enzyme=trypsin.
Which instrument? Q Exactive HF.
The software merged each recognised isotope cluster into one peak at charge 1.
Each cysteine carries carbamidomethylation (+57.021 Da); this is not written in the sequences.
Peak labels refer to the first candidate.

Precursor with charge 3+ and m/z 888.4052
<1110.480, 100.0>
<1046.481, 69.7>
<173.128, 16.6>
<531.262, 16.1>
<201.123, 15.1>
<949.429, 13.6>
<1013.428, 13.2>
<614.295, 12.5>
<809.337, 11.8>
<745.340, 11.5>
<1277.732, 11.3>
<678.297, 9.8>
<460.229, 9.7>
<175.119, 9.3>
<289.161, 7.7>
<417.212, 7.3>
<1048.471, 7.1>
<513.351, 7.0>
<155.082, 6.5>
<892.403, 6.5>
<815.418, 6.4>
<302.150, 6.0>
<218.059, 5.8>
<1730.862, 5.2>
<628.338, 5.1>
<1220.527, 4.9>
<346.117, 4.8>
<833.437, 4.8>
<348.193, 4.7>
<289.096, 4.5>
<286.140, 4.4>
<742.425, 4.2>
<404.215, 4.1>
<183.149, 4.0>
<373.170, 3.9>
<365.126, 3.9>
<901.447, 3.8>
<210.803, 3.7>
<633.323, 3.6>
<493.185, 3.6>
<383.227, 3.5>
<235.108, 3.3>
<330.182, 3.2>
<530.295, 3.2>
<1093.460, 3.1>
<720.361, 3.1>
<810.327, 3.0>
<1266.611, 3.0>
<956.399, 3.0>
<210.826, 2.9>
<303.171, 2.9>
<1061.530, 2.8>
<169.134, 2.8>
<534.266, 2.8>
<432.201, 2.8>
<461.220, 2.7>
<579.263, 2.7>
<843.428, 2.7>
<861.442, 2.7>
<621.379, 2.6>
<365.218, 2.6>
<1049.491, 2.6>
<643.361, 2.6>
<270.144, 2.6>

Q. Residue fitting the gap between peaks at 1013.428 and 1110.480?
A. The distance between the peaks is 97.052, which fits the residue mass of proline (P), 97.053.

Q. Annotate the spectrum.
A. [(175.119, "y1 +R"), (289.161, "y2 +N"), (460.229, "y4 +GN"), (531.262, "y5 +A"), (678.297, "y6 +M[Oxidation]"), (809.337, "y7 +M"), (956.399, "y8 +F"), (1013.428, "y9 +G"), (1110.480, "y10 +P"), (201.123, "b2 +SL"), (348.193, "b3 +F"), (720.361, "b7"), (833.437, "b8 +I"), (614.295, "y6-CH4SO"), (745.340, "y7-CH4SO"), (892.403, "y8-CH4SO"), (949.429, "y9-CH4SO"), (1046.481, "y10-CH4SO"), (1093.460, "y10-NH3"), (330.182, "b3-H2O"), (417.212, "b4-H2O"), (530.295, "b5-H2O"), (815.418, "b8-H2O"), (173.128, "a2"), (155.082, "int PG"), (218.059, "int GC"), (235.108, "int FS"), (286.140, "int LGD"), (289.096, "int CQ"), (302.150, "int PGF"), (346.117, "int GCQ"), (365.126, "int FGC"), (373.170, "int SLGD"), (493.185, "int FGCQ")]

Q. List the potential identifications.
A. SLFSLGDIVEFGCQPGFMM[Oxidation]AGNNR
Confidence: very strong, 98%

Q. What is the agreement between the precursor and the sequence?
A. Theory gives m/z 888.4065; the error is then -1.5 ppm.

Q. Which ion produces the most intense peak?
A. For m/z 1110.480, the assignment is y10: the last 10 residues (PGFMMAGNNR), charge 1+.

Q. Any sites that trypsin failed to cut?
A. There are none.

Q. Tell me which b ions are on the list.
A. b2, b3, b7 and b8.